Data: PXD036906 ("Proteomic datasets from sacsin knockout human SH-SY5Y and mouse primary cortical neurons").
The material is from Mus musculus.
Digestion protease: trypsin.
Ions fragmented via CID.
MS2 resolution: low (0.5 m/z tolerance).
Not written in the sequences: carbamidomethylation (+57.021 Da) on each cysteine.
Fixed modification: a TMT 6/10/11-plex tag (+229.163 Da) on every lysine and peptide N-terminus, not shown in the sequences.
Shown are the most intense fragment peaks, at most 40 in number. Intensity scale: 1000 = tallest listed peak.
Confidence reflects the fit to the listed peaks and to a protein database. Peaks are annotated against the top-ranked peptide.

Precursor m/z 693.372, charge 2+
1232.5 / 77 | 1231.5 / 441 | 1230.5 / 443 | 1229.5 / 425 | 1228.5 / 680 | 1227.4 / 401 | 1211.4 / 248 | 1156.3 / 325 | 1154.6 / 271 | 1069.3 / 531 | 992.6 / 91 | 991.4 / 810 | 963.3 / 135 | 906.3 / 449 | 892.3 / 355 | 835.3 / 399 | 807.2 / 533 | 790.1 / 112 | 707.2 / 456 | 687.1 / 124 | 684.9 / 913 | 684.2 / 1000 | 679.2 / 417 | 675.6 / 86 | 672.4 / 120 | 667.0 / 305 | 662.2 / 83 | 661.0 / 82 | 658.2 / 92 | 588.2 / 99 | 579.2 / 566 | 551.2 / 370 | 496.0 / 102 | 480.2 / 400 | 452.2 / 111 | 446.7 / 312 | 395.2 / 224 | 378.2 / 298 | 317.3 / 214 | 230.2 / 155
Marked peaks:
ion	m/z
y3	395.2
a2	452.2
b2	480.2
y5	551.2
b3	579.2
y6-NH3	662.2
y6	679.2
p-H2O++	684.2
b4	707.2
y7	807.2
b5	835.3
b6	892.3
y8	906.3
b7	991.4
y9	1069.3
b8	1154.6
b9	1211.4
Proposed peptide: SYVQQGVYGR
Match probability: 0.99
Molecular formula: C59[13C]4H97N16[15N]O18
Bonds covered: 9 of 9
Protein match: Zinc finger MIZ domain-containing protein 2 (Zmiz2, Q8CIE2)
Taxon: Mus musculus
Neutral mass: 1384.729 Da